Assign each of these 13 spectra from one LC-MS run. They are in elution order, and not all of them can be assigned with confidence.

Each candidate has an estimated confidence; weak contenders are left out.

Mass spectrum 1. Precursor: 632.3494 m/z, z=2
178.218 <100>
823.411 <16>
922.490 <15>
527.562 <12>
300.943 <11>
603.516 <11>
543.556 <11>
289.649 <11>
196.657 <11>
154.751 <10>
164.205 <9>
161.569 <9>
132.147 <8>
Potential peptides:
#1 K[+114.0429]VVVSHSTHR - 60%
Precursor neutral mass: 1262.684 Da
Fragment matches: y7+ 823.411 | y8+ 922.490

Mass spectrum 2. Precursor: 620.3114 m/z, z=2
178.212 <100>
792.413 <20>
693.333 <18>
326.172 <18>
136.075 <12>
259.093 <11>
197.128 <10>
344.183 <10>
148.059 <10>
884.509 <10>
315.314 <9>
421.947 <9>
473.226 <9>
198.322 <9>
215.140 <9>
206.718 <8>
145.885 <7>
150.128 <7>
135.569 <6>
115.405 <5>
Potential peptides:
#1 GAYGVVEK[+114.0429]M[+15.9949]R - 60%
Precursor neutral mass: 1238.608 Da
Fragment matches: y4+ 693.333 | y5+ 792.413 | imm Y 136.075

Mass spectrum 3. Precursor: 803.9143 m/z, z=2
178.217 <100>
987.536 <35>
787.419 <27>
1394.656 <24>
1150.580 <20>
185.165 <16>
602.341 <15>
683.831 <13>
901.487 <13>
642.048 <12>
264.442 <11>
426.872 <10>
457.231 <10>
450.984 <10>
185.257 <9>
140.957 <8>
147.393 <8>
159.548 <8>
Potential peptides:
#1 LVDEYSLNAGK[+114.0429]QR - 90%
From protein: Hexokinase-1 (HK1, P19367)
Residues: 728-740
Taxon: Homo sapiens
Precursor neutral mass: 1605.814 Da
Stretches of unproven order: L1-V2, D3-E4, S6-L7, N8-A9, G10-R13
Fragment matches: y4+ 602.341 | y6+ 787.419 | y8+ 987.536 | y9+ 1150.580 | y11+ 1394.656 | b4+ 457.231 | a2+ 185.165

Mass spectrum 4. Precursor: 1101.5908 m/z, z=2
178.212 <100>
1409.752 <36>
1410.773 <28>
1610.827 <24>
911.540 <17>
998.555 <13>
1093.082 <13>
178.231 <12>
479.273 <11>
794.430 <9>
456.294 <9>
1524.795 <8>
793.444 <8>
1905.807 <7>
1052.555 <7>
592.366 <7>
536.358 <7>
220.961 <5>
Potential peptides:
#1 VHK[+114.0429]ISNPWQSPSGTLPALR - 90%
From protein: Metaxin-1 (MTX1, Q13505)
Residues: 188-206
Taxon: Homo sapiens
Precursor neutral mass: 2201.167 Da
Stretches of unproven order: V1-K3, S5-N6, P7-Q9, P11-L15, P16-R19
Fragment matches: y4+ 456.294 | y9+ 911.540 | y10+ 998.555 | y13+ 1409.752 | y15+ 1610.827 | b3+ 479.273 | b4+ 592.366 | b6+ 793.444 | precursor-NH3++ 1093.082

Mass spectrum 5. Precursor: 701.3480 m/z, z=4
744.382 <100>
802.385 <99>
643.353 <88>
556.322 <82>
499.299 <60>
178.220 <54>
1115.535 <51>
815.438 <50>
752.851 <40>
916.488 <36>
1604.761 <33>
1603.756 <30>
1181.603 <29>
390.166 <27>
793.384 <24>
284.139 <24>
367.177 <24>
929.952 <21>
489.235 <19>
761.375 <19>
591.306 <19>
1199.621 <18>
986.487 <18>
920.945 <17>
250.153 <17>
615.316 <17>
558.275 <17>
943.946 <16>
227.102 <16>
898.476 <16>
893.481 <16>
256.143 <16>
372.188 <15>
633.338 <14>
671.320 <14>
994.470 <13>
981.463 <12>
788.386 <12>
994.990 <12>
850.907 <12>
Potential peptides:
#1 REESLEK[+114.0429]EPEYVPWTATSGPGGIR - 99%
From protein: Nuclear pore complex protein Nup133 (NUP133, Q8WUM0)
Residues: 752-775
Taxon: Homo sapiens
Precursor neutral mass: 2801.363 Da
Stretches of unproven order: R1-L5, E6-K7, P9-E10, A16-T17, P20-R24
Fragment matches: y5+ 499.299 | y5++ 250.153 | y6+ 556.322 | y7+ 643.353 | y9+ 815.438 | y10+ 916.488 | y12+ 1199.621 | b5+ 615.316 | b7+ 986.487 | b8+ 1115.535 | b8++ 558.275 | b10++ 671.320 | b11++ 752.851 | b12+ 1603.756 | b12++ 802.385 | b13++ 850.907 | b14++ 943.946 | b15++ 994.470 | y10-H2O+ 898.476 | y12-H2O+ 1181.603 | y12-H2O++ 591.306 | b12-H2O++ 793.384 | internal-EP 227.102 | internal-PW-CO 256.143 | internal-PW 284.139 | internal-EK[+114.0429] 372.188 | internal-PEY 390.166 | internal-PEYV 489.235 | b12+ M+1 1604.761

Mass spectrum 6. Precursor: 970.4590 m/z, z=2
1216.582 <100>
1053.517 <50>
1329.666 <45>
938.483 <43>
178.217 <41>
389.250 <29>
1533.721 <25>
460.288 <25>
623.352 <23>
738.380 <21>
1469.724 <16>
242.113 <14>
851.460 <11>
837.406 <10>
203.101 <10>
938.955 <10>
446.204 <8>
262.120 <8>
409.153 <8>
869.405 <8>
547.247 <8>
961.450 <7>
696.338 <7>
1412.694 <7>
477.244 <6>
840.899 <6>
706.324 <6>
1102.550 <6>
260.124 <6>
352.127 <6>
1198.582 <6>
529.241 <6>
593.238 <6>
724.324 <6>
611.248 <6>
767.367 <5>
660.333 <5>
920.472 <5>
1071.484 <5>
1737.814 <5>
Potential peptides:
#1 TTGFGM[+15.9949]IYDSLDYAK[+114.0429]K - 99%
From protein: Small ribosomal subunit protein eS24 (RPS24, P62847)
Residues: 69-84
Taxon: Homo sapiens
Precursor neutral mass: 1938.903 Da
Stretches of unproven order: G5-M6, K15-K16
Fragment matches: y2+ 389.250 | y3+ 460.288 | y4+ 623.352 | y5+ 738.380 | y6+ 851.460 | y7+ 938.483 | y8+ 1053.517 | y9+ 1216.582 | y10+ 1329.666 | y12+ 1533.721 | y12++ 767.367 | y13++ 840.899 | y14+ 1737.814 | y14++ 869.405 | b2+ 203.101 | b3+ 260.124 | b6+ 611.248 | b7+ 724.324 | y7-H2O+ 920.472 | y9-H2O+ 1198.582 | y11-CH4SO+ 1412.694 | y12-CH4SO+ 1469.724 | y14-CH4SO++ 837.406 | b3-H2O+ 242.113 | b5-H2O+ 446.204 | b6-CH4SO+ 547.247 | b6-H2O+ 593.238 | b7-CH4SO+ 660.333 | b7-H2O+ 706.324 | a7+ 696.338 | precursor-H2O++ 961.450 | internal-GFG 262.120 | internal-GFGM[+15.9949] 409.153 | internal-YAK[+114.0429] 477.244

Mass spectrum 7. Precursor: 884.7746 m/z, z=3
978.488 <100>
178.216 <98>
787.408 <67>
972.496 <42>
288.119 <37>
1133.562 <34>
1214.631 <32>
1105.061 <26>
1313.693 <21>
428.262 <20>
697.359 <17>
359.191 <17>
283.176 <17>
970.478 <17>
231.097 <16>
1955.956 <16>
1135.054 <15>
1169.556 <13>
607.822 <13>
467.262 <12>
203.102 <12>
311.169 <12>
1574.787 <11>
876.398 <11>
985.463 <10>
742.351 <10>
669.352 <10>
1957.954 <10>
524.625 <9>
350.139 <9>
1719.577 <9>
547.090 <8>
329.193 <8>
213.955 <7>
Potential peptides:
#1 TEGVGPGVPGEVEMVK[+114.0429]GQPFDVGPR - 90%
From protein: Mitogen-activated protein kinase 3 (MAPK3, P27361)
Residues: 17-41
Taxon: Homo sapiens
Precursor neutral mass: 2651.302 Da
Stretches of unproven order: T1-E2, P6-V8, P9-M14, G17-Q18, P19-D21, G23-R25
Fragment matches: y3+ 329.193 | y4+ 428.262 | y7+ 787.408 | y9+ 972.496 | y10+ 1214.631 | y10++ 607.822 | y11+ 1313.693 | y17+ 1955.956 | y17++ 978.488 | y20++ 1105.061 | y21++ 1133.562 | b2+ 231.097 | b3+ 288.119 | b8+ 697.359 | a2+ 203.102 | a8+ 669.352 | internal-GVGP 311.169

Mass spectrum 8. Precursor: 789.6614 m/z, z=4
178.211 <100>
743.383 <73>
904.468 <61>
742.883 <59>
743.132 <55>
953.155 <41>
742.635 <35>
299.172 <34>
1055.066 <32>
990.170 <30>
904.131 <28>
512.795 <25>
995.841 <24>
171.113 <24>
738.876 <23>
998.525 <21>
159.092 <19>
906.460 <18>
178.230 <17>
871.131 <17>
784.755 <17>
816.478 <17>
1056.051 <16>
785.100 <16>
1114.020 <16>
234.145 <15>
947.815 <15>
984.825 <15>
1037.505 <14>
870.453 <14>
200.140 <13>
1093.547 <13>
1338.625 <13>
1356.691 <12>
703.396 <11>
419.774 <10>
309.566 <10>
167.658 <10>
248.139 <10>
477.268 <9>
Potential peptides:
#1 AVQFTEEK[+114.0429]LGQAEKTELDAHLENLLSK - 90%
From protein: Endophilin-B1 (SH3GLB1, Q9Y371)
Residues: 22-48
Taxon: Homo sapiens
Precursor neutral mass: 3154.616 Da
Stretches of unproven order: A1-V2, T5-K8, G10-A12, E13-D18, E22-L25, S26-K27
Fragment matches: y2+ 234.145 | y6+ 703.396 | y7+ 816.478 | y8++ 477.268 | y9++ 512.795 | y15++ 870.453 | y18++ 998.525 | y19++ 1055.066 | y23+++ 904.131 | y24+++ 953.155 | y25+++ 995.841 | b2+ 171.113 | b3+ 299.172 | b19-NH3++ 1093.547 | y23+++ M+1 904.468

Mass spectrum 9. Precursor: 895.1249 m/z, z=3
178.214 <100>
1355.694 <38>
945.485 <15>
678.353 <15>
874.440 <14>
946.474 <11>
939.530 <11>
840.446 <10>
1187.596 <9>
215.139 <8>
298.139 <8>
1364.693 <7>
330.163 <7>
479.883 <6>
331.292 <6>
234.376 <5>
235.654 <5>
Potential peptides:
#1 TLDLSNNQLSEIPAELADC[+57.0215]PK[+114.0429]LK - 85%
From protein: Leucine-rich repeat-containing protein 47 (LRRC47, Q8N1G4)
Residues: 206-228
Taxon: Homo sapiens
Precursor neutral mass: 2682.353 Da
Stretches of unproven order: T1-L2, L4-I12, P13-A14, E15-L16, D18-K23
Fragment matches: y6+ 874.440 | y7+ 945.485 | y9+ 1187.596 | y11+ 1355.694 | y11++ 678.353 | b2+ 215.139 | b3+ 330.163 | internal-PAE 298.139

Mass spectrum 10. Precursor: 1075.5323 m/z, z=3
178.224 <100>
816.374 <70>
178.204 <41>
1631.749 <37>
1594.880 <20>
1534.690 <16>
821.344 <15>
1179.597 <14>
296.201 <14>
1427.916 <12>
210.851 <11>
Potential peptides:
#1 ITVTPSSK[+114.0429]ELLFYPPSMEAVVSGESC[+57.0215]PGK - 60%
Precursor neutral mass: 3223.575 Da
Fragment matches: y8+ 821.344 | y15+ 1534.690 | y16+ 1631.749 | y16++ 816.374 | b3-H2O+ 296.201

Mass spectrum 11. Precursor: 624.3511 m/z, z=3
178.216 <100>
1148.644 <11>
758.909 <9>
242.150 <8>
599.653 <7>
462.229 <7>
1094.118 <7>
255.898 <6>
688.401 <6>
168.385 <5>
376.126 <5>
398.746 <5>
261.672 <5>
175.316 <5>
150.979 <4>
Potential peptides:
#1 AAVIGPDVFAK[+114.0429]LLSAER - 90%
From protein: Epiplakin (EPPK1, P58107)
Residues: 670-686
Taxon: Homo sapiens
Precursor neutral mass: 1870.031 Da
Stretches of unproven order: A1-V3, G5-V8, F9-K11, S14-R17
Fragment matches: y4+ 462.229 | y6+ 688.401 | y9+ 1148.644 | y13++ 758.909 | b3+ 242.150

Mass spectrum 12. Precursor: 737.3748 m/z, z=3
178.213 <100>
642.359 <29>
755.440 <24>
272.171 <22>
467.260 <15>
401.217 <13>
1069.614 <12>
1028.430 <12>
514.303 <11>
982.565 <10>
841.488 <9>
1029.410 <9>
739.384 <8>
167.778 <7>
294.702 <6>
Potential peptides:
#1 DYK[+114.0429]SSFADISNLLQIEPR - 90%
From protein: Mitochondrial import receptor subunit TOM34 (TOMM34, Q15785)
Residues: 276-293
Taxon: Homo sapiens
Precursor neutral mass: 2209.103 Da
Stretches of unproven order: D1-D8, N11-L12, P17-R18
Fragment matches: y2+ 272.171 | y3+ 401.217 | y4+ 514.303 | y5+ 642.359 | y6+ 755.440 | y8+ 982.565 | y9+ 1069.614 | b8+ 1028.430

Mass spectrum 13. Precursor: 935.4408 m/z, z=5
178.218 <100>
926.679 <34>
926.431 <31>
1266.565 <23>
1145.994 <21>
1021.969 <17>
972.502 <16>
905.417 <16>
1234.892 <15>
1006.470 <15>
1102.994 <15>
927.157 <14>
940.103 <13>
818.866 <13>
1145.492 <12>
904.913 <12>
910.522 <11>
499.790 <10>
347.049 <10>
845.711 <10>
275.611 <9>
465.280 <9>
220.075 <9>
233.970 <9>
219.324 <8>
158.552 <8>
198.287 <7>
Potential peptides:
#1 LLC[+57.0215]ETLLEPGC[+57.0215]QLESLWVK[+114.0429]SC[+57.0215]SFTAAC[+57.0215]C[+57.0215]SHFSSVLAQNR - 60%
Precursor neutral mass: 4672.168 Da
Fragment matches: y14++ 818.866 | y16++ 904.913 | y18++ 1021.969 | y20++ 1145.492 | y21++ 1266.565 | y25+++ 1006.470 | b8+ 972.502 | y16++ M+1 905.417 | y20++ M+1 1145.994

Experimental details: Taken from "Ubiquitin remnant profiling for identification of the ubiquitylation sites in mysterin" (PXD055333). Organism(s): Homo sapiens. Experimental condition: strain: HEK293T; material: cells; genotype: mysterin wild type overexpression; extract: K-ε-GG ubiquitin remnant peptide enrichment. Digest: trypsin. Instrument: Orbitrap Fusion Lumos; fragmentation: HCD.